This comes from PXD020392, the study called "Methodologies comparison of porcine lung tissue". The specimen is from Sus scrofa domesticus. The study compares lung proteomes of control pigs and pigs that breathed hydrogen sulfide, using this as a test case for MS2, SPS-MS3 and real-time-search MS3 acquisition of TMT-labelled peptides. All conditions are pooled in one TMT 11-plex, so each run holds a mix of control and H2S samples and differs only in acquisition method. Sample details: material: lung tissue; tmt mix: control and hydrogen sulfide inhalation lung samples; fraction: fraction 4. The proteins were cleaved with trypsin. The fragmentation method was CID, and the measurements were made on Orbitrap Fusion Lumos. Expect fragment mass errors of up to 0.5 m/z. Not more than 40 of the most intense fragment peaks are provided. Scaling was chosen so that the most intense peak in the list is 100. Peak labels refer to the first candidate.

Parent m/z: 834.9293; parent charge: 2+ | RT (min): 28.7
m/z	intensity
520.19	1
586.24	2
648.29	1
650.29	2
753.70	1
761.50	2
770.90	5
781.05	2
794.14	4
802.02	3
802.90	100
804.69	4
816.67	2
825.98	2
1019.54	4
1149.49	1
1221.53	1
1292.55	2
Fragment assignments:
m/z 648.29: y4
m/z 1019.54: y7
m/z 650.29: b4
m/z 1149.49: b8
m/z 825.98: prec-18^2
Leading candidate: [TMT6plex]-M[Oxidation]ASDEEIQGSK[TMT6plex]
Conf.: 0.90
PTMs: a TMT 6/10/11-plex tag on the N-terminus, oxidation on M1 and a TMT 6/10/11-plex tag on K11
Formula: C63[13C]8H119N15[15N]2O26S
Monoisotopic mass: 1667.8442 Da
Precursor error: -0.1 ppm
Explained intensity: 8%
Bond coverage: 3 of 10
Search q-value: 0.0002